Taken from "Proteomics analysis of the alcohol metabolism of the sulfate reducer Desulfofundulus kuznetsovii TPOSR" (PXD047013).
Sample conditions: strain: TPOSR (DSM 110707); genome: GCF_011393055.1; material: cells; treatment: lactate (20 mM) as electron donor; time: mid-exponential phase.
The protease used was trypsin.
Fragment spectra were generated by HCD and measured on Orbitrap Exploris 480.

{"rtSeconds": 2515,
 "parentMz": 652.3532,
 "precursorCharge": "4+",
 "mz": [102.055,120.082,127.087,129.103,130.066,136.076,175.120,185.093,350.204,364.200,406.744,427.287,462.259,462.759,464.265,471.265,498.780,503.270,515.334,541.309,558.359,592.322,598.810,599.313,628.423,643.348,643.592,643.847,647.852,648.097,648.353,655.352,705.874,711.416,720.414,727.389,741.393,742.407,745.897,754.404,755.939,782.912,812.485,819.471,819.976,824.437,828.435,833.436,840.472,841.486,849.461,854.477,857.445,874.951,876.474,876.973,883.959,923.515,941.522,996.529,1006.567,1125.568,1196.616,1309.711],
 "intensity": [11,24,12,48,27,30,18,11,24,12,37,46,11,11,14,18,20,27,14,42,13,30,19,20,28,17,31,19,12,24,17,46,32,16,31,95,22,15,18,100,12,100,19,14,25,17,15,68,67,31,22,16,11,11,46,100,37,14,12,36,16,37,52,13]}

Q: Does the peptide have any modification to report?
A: Negative.

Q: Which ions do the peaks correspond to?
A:
m/z 175.120: y1 +R
m/z 464.265: y4 +FAA
m/z 592.322: y5 +Q
m/z 720.414: y6 +K
m/z 849.461: y7 +E
m/z 996.529: y8 +F
m/z 1125.568: y9 +E
m/z 1196.616: y10 +A
m/z 598.810: y10^2
m/z 655.352: y11^2 +L
m/z 705.874: y12^2 +T
m/z 754.404: y13^2 +P
m/z 503.270: y13^3
m/z 782.912: y14^2 +G
m/z 833.436: y15^2 +T
m/z 883.959: y16^2 +T
m/z 599.313: y21^4
m/z 541.309: b5
m/z 727.389: b6 +W
m/z 364.200: b6^2
m/z 840.472: b7 +L
m/z 941.522: b8 +T
m/z 471.265: b8^2
m/z 824.437: y15-H2O^2
m/z 874.951: y16-H2O^2
m/z 923.515: b8-H2O
m/z 462.259: b8-H2O^2
m/z 812.485: a7
m/z 647.852: parent-H2O^4
m/z 648.097: parent-NH3^4
m/z 102.055: immonium E
m/z 120.082: immonium F
m/z 462.759: b8-H2O^2 iso1
m/z 648.353: parent-NH3^4 iso1

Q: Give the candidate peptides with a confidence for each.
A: VLRGDWLTTGPTLAEFEKQFAAR 0.99